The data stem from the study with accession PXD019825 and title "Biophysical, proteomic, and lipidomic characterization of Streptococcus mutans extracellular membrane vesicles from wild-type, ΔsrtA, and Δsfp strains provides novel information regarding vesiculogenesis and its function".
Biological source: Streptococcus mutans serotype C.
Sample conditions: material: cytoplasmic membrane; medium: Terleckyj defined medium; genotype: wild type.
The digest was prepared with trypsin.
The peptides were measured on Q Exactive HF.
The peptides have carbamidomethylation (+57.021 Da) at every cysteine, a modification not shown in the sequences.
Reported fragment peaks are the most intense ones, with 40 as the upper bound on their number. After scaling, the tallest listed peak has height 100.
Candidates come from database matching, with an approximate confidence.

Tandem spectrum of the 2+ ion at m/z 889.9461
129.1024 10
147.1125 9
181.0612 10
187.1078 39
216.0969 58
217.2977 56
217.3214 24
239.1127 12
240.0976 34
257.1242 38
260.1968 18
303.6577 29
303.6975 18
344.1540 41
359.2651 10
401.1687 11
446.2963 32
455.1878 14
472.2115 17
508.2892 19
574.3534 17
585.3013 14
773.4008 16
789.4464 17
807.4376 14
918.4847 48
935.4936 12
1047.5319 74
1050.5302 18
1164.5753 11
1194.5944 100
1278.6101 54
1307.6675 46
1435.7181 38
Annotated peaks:
147.1125  y1
260.1968  y2
359.2651  y3
446.2963  y4
574.3534  y6
789.4464  y8
918.4847  y9
1047.5319  y10
1194.5944  y11
1307.6675  y12
1435.7181  y13
216.0969  b2
344.1540  b3
472.2115  b4
585.3013  b5
129.1024  y1-H2O
773.4008  y14-H2O++
455.1878  b4-NH3
187.1078  internal SV
257.1242  internal QQ
Putative IDs:
* SQQQLFEESQGASVLK (0.99)
Mods: none; Theoretical neutral mass: 1777.8846 Da; Error: -3.9 ppm; Backbone bonds with an ion: 12 of 15; Protein: Extracellular solute-binding protein (IGS65_008825, A0AAX1K1Z1); Residues: 341-356; Neutral mass: 1777.878 Da; Order not shown by the fragments: S1-Q2, S9-Q10, G11-A12